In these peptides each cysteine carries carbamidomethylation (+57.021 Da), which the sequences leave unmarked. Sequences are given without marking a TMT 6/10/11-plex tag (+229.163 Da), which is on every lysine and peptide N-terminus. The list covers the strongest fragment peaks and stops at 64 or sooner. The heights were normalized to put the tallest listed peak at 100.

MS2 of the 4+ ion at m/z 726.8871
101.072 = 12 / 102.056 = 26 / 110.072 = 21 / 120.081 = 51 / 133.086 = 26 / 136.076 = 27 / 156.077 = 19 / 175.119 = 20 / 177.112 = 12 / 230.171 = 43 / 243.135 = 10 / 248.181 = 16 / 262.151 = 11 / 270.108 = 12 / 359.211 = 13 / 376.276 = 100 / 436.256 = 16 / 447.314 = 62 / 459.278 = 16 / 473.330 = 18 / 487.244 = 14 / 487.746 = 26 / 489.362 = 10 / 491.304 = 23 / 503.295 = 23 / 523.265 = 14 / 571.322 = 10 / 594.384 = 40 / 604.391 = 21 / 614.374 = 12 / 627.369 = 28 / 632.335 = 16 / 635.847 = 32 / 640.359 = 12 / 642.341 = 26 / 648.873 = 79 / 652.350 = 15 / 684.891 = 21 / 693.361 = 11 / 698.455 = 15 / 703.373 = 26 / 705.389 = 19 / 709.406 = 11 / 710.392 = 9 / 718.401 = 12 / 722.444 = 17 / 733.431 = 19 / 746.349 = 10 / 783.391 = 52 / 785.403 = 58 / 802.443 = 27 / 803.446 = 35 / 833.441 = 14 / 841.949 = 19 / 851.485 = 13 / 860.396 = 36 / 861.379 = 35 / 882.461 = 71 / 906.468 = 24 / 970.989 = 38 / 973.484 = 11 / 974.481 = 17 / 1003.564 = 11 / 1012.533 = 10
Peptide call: RIDTPSLEEPSDLEELEQFAK
Assignment confidence: 0.99
PTMs: only the fixed ones; Molecular formula: C122[13C]8H208N28[15N]2O44; Theoretical neutral mass: 2903.5170 Da; Error: +0.8 ppm; Intensity explained: 40%; Bonds covered: 11 of 20; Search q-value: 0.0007; Organism: Rattus norvegicus; Measured neutral mass: 2903.519 Da; Residues whose order the peaks leave open: R1-E8, P10-D12
Assigned peaks:
101.072 = 12 imm(Q) / 102.056 = 26 imm(E) / 110.072 = 21 unassigned / 120.081 = 51 imm(F) / 133.086 = 26 unassigned / 136.076 = 27 unassigned / 156.077 = 19 unassigned / 175.119 = 20 unassigned / 177.112 = 12 unassigned / 230.171 = 43 cleaved tag / 243.135 = 10 unassigned / 248.181 = 16 unassigned / 262.151 = 11 unassigned / 270.108 = 12 unassigned / 359.211 = 13 unassigned / 376.276 = 100 y1 / 436.256 = 16 unassigned / 447.314 = 62 y2 / 459.278 = 16 unassigned / 473.330 = 18 unassigned / 487.244 = 14 unassigned / 487.746 = 26 unassigned / 489.362 = 10 unassigned / 491.304 = 23 unassigned / 503.295 = 23 unassigned / 523.265 = 14 unassigned / 571.322 = 10 b8^2 / 594.384 = 40 y3 / 604.391 = 21 unassigned / 614.374 = 12 unassigned / 627.369 = 28 unassigned / 632.335 = 16 unassigned / 635.847 = 32 b9^2 / 640.359 = 12 unassigned / 642.341 = 26 unassigned / 648.873 = 79 unassigned / 652.350 = 15 unassigned / 684.891 = 21 unassigned / 693.361 = 11 unassigned / 698.455 = 15 unassigned / 703.373 = 26 unassigned / 705.389 = 19 unassigned / 709.406 = 11 unassigned / 710.392 = 9 unassigned / 718.401 = 12 unassigned / 722.444 = 17 y4 / 733.431 = 19 unassigned / 746.349 = 10 unassigned / 783.391 = 52 unassigned / 785.403 = 58 b12^2 / 802.443 = 27 unassigned / 803.446 = 35 unassigned / 833.441 = 14 b13-17^2 / 841.949 = 19 b13^2 / 851.485 = 13 y5 / 860.396 = 36 unassigned / 861.379 = 35 unassigned / 882.461 = 71 y13^2 / 906.468 = 24 b14^2 / 970.989 = 38 b15^2 / 973.484 = 11 unassigned / 974.481 = 17 unassigned / 1003.564 = 11 unassigned / 1012.533 = 10 unassigned
Probable second peptide in the scan: DTNGENIAESLVAEGLASR [z=3] - 175.119 y1 | 262.151 y2 | 503.295 y5 | 632.335 y6 | 703.373 y7 | 746.349 b5 | 802.443 y8 | 860.396 b6 | 973.484 b7

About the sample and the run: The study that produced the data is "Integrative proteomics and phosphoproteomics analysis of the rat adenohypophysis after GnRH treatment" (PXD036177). The sample was sourced from Rattus norvegicus. Sample conditions: material: adenohypophysis; multiplexed conditions: negative control and GnRH (gonadorelin) treated. Proteins were digested with trypsin. Mass spectrometer Q Exactive HF, fragmentation HCD.